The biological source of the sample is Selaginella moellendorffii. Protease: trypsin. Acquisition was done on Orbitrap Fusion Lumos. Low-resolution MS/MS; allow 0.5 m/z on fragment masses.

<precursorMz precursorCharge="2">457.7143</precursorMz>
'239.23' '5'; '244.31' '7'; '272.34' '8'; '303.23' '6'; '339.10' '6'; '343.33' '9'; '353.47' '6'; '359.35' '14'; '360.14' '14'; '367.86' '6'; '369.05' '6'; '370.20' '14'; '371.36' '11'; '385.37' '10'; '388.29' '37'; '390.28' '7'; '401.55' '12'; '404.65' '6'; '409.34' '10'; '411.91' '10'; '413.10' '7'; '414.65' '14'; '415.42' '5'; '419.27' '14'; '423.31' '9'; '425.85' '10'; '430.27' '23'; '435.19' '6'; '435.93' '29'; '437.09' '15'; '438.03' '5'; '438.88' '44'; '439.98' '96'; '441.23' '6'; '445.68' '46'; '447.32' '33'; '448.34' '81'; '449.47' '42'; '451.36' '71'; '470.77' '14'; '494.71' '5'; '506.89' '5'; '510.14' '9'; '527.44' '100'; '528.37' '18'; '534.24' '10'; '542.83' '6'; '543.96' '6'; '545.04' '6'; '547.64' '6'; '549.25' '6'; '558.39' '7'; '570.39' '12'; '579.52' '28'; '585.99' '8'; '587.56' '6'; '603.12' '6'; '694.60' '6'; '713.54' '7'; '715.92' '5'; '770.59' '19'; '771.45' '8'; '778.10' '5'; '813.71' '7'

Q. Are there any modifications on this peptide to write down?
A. No reportable modification.

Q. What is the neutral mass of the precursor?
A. Taking the proton mass 1.00728 off the m/z and then multiplying by 2 gives 913.414 Da.

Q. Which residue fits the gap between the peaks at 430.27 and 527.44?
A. The match is proline (P): gap 97.17, residue mass 97.05.

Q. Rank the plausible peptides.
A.
1) SGGGEPPEGK: confident

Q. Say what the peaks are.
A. 527.44: y5 | 448.34: precursor-H2O^2 | 388.29: b5 | 430.27: y4 | 770.59: y8 | 528.37: y5 isotope | 370.20: b5-H2O | 414.65: y9^2 | 771.45: y8 isotope | 713.54: y7

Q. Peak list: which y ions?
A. y4, y5, y7, y8 and y9.